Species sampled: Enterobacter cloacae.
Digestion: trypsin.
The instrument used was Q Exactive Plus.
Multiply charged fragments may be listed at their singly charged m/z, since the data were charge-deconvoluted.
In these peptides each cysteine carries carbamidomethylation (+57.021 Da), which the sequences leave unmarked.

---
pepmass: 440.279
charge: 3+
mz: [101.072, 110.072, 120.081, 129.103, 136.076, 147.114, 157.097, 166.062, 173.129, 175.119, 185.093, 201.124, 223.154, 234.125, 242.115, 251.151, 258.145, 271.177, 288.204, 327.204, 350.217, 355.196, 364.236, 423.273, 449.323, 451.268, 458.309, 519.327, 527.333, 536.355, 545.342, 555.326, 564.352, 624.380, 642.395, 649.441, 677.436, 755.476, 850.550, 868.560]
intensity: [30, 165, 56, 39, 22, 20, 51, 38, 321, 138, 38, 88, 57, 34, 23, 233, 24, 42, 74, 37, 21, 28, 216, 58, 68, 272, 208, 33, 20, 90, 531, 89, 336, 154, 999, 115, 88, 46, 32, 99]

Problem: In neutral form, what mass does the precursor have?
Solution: Computed: 1317.815 Da. Method: (m/z − 1.00728) × 3.

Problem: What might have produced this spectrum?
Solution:
* TVLHLIPSGILR (confidence 99%)

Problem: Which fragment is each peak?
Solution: 110.072 is immonium H; 157.097 is internal PS-28; 173.129 is a2; 175.119 is y1; 185.093 is internal PS; 201.124 is b2; 223.154 is internal LH-28; 242.115 is internal PSG; 251.151 is internal LH; 258.145 is internal SGI; 271.177 is y2-17; 288.204 is y2; 350.217 is internal VLH; 355.196 is internal IPSG; 364.236 is internal LHL; 423.273 is a4; 451.268 is b4; 458.309 is y4; 527.333 is y5-18; 536.355 is a5; 545.342 is y5; 564.352 is b5; 624.380 is y6-18; 642.395 is y6; 649.441 is a6; 677.436 is b6; 755.476 is y7; 850.550 is y8-18; 868.560 is y8

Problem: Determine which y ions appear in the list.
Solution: y1, y2, y4, y5, y6, y7 and y8.

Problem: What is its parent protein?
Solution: Adenylosuccinate synthetase (purA, A0A144JD77), residues 65 to 76.

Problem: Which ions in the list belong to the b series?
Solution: b2, b4, b5 and b6.